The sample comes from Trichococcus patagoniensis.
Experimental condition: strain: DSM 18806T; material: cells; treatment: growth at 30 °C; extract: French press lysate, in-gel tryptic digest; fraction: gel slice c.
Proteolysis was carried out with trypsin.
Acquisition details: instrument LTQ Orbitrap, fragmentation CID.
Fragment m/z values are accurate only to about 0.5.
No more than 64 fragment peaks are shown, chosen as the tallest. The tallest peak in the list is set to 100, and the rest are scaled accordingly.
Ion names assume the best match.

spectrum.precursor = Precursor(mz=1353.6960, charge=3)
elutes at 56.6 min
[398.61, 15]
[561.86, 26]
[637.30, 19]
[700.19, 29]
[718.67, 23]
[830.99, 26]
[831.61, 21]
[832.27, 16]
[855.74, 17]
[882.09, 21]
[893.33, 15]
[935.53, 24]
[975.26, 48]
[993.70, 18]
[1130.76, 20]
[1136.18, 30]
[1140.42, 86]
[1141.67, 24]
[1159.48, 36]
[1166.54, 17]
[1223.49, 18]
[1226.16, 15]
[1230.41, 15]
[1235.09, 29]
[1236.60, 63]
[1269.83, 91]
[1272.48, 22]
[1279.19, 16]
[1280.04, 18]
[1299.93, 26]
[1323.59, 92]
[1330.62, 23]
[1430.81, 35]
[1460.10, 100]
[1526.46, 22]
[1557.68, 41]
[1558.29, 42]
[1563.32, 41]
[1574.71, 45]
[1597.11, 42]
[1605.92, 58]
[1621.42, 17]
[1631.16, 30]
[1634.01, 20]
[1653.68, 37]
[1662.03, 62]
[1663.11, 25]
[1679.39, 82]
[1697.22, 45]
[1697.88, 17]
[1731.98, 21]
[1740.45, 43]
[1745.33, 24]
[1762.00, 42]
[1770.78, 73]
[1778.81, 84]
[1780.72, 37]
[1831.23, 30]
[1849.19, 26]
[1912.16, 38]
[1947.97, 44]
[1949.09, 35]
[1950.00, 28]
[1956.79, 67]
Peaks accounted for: 831.61 y9; 893.33 b8; 935.53 y19++; 1140.42 y12; 1166.54 b21++; 1230.41 b22++; 1460.10 b26++; 1558.29 b28++; 1605.92 b29-H2O++; 1697.22 y32++; 1740.45 b32-H2O++; 1770.78 y33++; 1778.81 b15; 1956.79 b37++
Rank 1: YAVGQFNINNLEWTQAVLQAAQEENSPVILGVSEGAAK
Reliability: fairly confident
Alternatives: n/a
Formula: C180H280N48O59
Error: +6.8 ppm
Explained intensity: 30%
From protein: Fructose-bisphosphate aldolase (C8U37_11733, A0A2T5IF45)
Taxon: Trichococcus patagoniensis
Precursor neutral mass: 4058.066 Da